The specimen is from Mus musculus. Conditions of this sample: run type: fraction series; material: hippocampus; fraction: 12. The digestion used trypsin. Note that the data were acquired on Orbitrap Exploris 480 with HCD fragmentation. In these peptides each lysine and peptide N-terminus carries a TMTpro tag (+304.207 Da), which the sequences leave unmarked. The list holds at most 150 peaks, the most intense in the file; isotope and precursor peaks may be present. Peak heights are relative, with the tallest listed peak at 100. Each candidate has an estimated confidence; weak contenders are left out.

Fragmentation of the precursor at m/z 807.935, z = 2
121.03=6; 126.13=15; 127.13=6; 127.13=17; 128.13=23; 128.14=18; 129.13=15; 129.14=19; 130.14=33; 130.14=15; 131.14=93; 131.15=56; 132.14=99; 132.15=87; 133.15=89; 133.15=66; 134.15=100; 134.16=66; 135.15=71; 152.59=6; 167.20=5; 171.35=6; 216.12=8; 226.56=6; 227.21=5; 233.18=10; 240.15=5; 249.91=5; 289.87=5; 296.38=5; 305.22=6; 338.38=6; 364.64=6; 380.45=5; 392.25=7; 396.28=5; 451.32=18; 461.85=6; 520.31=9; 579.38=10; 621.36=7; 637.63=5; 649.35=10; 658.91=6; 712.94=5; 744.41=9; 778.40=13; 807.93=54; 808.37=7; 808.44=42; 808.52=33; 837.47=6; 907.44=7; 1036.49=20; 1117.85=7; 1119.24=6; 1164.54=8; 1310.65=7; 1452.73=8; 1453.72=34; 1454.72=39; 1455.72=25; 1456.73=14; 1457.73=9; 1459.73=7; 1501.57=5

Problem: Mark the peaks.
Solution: 126.13 reporter, 127.13 reporter, 127.13 reporter, 128.13 reporter, 128.14 reporter, 129.13 reporter, 129.14 reporter, 130.14 reporter, 130.14 reporter, 131.14 reporter, 131.15 reporter, 132.14 reporter, 132.15 reporter, 133.15 reporter, 133.15 reporter, 134.15 reporter, 134.16 reporter, 135.15 reporter, 305.22 cleaved tag, 392.25 b1, 451.32 y1, 520.31 b2, 579.38 y2, 621.36 a3, 649.35 b3, 778.40 b4, 807.93 precursor²⁺, 808.44 precursor²⁺ iso1, 837.47 y4, 907.44 b5, 1036.49 b6, 1164.54 b7

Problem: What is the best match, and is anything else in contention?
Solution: SQEEEEQK (secure, 99%)